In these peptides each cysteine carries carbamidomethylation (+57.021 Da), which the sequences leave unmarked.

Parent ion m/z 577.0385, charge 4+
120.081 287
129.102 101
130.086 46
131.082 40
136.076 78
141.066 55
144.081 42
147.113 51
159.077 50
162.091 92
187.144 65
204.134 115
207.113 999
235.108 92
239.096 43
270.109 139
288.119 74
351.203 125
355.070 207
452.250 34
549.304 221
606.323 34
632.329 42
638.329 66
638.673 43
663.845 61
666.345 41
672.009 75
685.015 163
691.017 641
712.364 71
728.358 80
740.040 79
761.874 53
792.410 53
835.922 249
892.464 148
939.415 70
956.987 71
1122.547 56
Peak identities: 147.113 y1; 204.134 y2; 351.203 y3; 452.250 y4; 549.304 y5; 712.364 y6; 606.323 y10++; 663.845 y11++; 728.358 y12++; 792.410 y13++; 835.922 y14++; 892.464 y15++; 956.987 y16++; 638.329 y16+++; 672.009 y17+++; 691.017 y18+++; 740.040 y19+++; 235.108 b2; 129.102 y1-H2O; 130.086 y1-NH3; 207.113 a2; 131.082 GT-CO internal; 141.066 GT-H2O internal; 159.077 GT internal; 270.109 GTE-H2O internal; 288.119 GTE internal; 120.081 imm. F; 136.076 imm. Y
Candidates, best first:
1. SFGTELSKEDRETLYPTFGK (confidence 0.99)
Calculated mass: 2304.1274 Da
Error: -1.1 ppm
Intensity explained: 82%
Cleavages seen: 16 of 19
Protein: V-type proton ATPase subunit d 2 (ATP6V0D2, Q8N8Y2)
Residues: 227-246
Species: Homo sapiens
Neutral mass: 2304.125 Da
Stretches of unproven order: R11-L14

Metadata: The sample was taken from Homo sapiens. Fragmentation = HCD.